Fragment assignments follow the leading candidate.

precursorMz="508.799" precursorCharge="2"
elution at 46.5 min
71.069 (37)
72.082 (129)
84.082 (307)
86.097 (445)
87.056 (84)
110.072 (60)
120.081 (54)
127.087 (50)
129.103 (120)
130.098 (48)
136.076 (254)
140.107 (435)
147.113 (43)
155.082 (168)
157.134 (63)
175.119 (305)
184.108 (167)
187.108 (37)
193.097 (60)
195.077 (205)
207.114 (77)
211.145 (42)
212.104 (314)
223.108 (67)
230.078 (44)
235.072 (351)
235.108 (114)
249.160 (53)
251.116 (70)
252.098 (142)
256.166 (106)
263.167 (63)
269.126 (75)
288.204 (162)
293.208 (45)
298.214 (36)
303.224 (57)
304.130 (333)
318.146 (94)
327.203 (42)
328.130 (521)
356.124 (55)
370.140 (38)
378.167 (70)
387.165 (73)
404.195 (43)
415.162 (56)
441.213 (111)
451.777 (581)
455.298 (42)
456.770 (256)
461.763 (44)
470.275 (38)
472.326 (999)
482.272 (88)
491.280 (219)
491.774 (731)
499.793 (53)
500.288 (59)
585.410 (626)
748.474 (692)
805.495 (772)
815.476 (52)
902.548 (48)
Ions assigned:
y1	175.12
y2	288.20
y3	472.33
y4	585.41
y4++	293.21
y5	748.47
y6	805.50
y7	902.55
y7++	451.78
b2	212.10
b3	269.13
y3-NH3	455.30
b2-NH3	195.08
b3-H2O	251.12
b3-NH3	252.10
b4-NH3	415.16
a1	87.06
a2	184.11
p-H2O++	499.79
p-NH3++	500.29
int(PG-CO)	127.09
int(PG)	155.08
int(IK[Propionyl])	298.21
int(PGY)	318.15
imm(L/I)	86.10
imm(Y)	136.08
ID: NPGYIK[Propionyl]LR 90%
Molecular formula: C47H77N13O12
Monoisotopic mass: 1015.5815 Da
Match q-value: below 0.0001
Source protein: Prohibitin-2 (PHB2, Q99623)
Observed mass: 1015.583 Da

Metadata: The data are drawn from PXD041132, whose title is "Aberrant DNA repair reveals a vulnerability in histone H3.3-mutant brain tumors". The sample analysed here came from Homo sapiens. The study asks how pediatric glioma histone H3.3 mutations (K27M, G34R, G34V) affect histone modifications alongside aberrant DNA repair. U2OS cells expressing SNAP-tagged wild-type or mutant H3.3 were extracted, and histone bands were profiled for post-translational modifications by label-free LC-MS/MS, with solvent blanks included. Recorded for this sample: strain: U2OS; material: cells (histone gel bands from total extract). Proteins were proteolysed with trypsin. Instrument: Q Exactive HF (fragmentation by HCD).